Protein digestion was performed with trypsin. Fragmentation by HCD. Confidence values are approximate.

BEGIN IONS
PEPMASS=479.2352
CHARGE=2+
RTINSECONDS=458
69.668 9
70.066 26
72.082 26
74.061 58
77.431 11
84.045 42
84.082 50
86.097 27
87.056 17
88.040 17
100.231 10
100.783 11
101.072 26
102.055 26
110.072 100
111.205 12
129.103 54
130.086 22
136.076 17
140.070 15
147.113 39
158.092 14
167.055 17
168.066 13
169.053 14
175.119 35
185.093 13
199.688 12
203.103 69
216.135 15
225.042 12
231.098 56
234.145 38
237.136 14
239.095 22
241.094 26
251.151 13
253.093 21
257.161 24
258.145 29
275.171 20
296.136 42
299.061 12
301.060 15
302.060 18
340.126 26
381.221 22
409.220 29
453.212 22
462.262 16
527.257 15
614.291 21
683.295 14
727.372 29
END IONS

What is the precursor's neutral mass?
With 1.00728 as the proton mass, (m/z − 1.00728) × 2 = 956.456 Da.

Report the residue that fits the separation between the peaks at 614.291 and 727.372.
Gap: 113.081 | Match: leucine or isoleucine (L/I) | Residue mass: 113.084

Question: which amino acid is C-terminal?
The residue is lysine (K).

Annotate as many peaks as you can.
y1 at 147.113 | y2 at 275.171 | y4 at 527.257 | y5 at 614.291 | y6 at 727.372 | b2 at 231.098 | b6 at 683.295 | y1-H2O at 129.103 | y1-NH3 at 130.086 | y2-H2O at 257.161 | y2-NH3 at 258.145 | a1 at 74.061 | a2 at 203.103 | internal-SHD at 340.126 | internal-LSHD at 453.212 | imm. E-H2O at 84.045 | imm. K-NH3 at 84.082 | imm. L/I at 86.097 | imm. D at 88.040 | imm. Q at 101.072 | imm. E at 102.055 | imm. H at 110.072

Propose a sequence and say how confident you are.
{"TELSHDQK": "99%"}

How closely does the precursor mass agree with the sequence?
The deviation from the calculated m/z of 479.2354 is -0.5 ppm.

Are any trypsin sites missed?
It has none.

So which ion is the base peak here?
At m/z 110.072: imm. H, corresponding to the immonium ion of histidine.

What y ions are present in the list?
y1, y2, y4, y5 and y6.